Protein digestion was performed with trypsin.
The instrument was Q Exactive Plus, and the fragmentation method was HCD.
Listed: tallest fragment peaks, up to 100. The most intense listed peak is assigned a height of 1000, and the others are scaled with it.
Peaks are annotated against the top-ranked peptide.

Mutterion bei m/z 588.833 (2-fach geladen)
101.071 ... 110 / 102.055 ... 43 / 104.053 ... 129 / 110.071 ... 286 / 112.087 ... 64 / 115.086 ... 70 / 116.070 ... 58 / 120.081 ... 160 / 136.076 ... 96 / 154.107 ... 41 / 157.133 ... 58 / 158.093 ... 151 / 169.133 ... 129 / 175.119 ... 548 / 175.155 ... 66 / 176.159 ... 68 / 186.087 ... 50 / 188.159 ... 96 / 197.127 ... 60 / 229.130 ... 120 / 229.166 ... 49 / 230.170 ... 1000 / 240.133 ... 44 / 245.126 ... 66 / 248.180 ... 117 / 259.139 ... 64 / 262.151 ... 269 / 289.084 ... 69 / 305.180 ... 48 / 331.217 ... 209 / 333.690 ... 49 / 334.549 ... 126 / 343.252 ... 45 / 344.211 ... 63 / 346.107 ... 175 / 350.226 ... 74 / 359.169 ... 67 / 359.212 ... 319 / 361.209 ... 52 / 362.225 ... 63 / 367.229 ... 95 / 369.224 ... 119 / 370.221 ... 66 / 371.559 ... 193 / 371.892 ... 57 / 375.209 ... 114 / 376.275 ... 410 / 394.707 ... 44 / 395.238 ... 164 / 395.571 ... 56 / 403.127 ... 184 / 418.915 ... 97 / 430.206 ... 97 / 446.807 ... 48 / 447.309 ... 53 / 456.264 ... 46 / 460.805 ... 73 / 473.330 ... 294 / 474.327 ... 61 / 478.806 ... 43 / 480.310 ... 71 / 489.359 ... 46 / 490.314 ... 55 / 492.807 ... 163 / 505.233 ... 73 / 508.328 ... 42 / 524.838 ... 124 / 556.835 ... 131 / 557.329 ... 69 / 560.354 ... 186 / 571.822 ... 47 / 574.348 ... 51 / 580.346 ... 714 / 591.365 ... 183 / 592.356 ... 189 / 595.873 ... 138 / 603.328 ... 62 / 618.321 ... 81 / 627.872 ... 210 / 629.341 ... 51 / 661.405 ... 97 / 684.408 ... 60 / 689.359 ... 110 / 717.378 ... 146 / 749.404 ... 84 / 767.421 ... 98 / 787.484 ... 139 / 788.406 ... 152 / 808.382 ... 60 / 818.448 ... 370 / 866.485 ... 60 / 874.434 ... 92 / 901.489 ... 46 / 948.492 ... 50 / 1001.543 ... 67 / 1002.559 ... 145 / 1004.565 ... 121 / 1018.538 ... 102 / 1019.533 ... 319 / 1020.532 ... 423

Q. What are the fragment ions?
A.
- 230.17: cleaved tag
- 175.12: y1
- 818.45: y7
- 359.21: b1
- 331.22: a1
- 120.08: imm. F
- 788.41: b5
- 158.09: y1-NH3
- 717.38: b4
- 1002.56: b7
- 112.09: imm. R-NH3
- 259.14: y2-NH3
- 603.33: b3
- 361.21: y6^2
- 901.49: b6
- 456.26: b2
- 102.06: imm. E

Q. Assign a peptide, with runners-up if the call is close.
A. (tmt)-EPFNALTR, probability 99%

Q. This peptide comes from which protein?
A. FYVE, RhoGEF and PH domain containing 4 (FGD4, A0A8V0Y9X2), residues 731 to 738.

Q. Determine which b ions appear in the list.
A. b1, b2, b3, b4, b5, b6 and b7.

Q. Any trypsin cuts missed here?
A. It has none.